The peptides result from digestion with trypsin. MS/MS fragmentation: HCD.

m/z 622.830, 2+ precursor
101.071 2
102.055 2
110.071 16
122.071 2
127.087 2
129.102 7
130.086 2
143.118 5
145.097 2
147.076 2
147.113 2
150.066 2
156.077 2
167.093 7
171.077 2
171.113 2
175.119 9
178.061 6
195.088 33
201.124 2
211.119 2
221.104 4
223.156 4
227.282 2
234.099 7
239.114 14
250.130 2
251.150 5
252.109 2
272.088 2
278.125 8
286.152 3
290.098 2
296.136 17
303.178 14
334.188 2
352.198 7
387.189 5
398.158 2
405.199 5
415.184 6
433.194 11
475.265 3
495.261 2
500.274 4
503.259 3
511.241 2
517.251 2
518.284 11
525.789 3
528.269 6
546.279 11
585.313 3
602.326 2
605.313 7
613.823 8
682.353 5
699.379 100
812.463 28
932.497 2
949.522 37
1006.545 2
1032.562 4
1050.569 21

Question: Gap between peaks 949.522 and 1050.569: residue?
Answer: The peaks are 101.047 apart, matching threonine (T) with residue mass 101.048.

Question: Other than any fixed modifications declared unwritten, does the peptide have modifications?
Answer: Modifications to report: none.

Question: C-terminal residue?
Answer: Arginine (R).

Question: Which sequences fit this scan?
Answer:
1. GHTHLPVAEQR, very high

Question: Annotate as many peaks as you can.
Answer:
ion	m/z
y6	699.379
y8	949.522
b2	195.088
y7	812.463
y9	1050.569
b3	296.136
imm. H	110.071
y2	303.178
HT internal	239.114
b5	546.279
b4	433.194
a5	518.284
y1	175.119
p-H2O^2+	613.823
b3-H2O	278.125
a2	167.093
THL internal	352.198
b4-H2O	415.184
b5-H2O	528.269
VA-CO internal	143.118
HL internal	251.150
a4	405.199
y6-NH3	682.353
HL-CO internal	223.156
y9-H2O	1032.562
HT-H2O internal	221.104
y9^2+	525.789
y8^2+	475.265
y4	503.259
y10-H2O^2+	585.313
y2-NH3	286.152
imm. Q	101.071
imm. E	102.055
HT-CO internal	211.119
THL-H2O internal	334.188
VA internal	171.113
y5	602.326
y8-NH3	932.497